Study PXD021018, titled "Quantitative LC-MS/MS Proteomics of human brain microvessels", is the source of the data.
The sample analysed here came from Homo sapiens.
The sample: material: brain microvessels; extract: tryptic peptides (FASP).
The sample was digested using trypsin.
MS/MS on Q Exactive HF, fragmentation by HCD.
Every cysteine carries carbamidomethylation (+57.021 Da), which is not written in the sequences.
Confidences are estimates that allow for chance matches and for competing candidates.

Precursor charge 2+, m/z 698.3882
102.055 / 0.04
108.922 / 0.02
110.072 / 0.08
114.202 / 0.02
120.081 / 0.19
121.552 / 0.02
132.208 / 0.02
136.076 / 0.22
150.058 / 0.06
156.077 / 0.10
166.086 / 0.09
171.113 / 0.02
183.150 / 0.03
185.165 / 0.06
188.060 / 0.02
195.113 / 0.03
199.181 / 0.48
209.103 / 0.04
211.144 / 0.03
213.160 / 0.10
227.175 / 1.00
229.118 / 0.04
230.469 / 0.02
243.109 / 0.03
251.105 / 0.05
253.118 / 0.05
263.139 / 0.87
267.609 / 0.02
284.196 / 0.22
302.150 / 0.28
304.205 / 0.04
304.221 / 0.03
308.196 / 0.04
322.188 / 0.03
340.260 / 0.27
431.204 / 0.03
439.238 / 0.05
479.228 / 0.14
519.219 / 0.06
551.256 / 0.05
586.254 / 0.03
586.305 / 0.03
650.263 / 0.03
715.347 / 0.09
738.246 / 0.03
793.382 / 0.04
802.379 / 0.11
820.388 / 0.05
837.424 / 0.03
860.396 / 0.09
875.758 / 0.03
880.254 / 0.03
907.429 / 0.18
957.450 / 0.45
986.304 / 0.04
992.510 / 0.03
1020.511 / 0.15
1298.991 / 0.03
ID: IIIVPPIMFESH
Chance of being right: 99%
Modifications: none
Molecular formula: C67H106N14O16S
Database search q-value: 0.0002
Protein: 2-hydroxyacylsphingosine 1-beta-galactosyltransferase (UGT8, Q16880)
Position in protein: 23-34
Taxon: Homo sapiens
Precursor neutral mass: 1394.762 Da
Specificity: one end was not made by the enzyme
Residues whose order the peaks leave open: P6-I7, F9-E10
Fragment matches:
* 102.055 = imm. E
* 110.072 = imm. H
* 120.081 = imm. F
* 156.077 = y1
* 183.150 = int(PI-CO)
* 185.165 = int(IV-CO)
* 195.113 = int(PP)
* 199.181 = a2
* 211.144 = int(PI)
* 213.160 = int(IV)
* 227.175 = b2
* 243.109 = y2
* 308.196 = int(PPI)
* 340.260 = b3
* 439.238 = int(PPIM)
* 479.228 = y8^2+
* 519.219 = y4
* 586.305 = int(PPIMF)
* 650.263 = y5
* 715.347 = int(PPIMFE)
* 860.396 = y7
* 957.450 = y8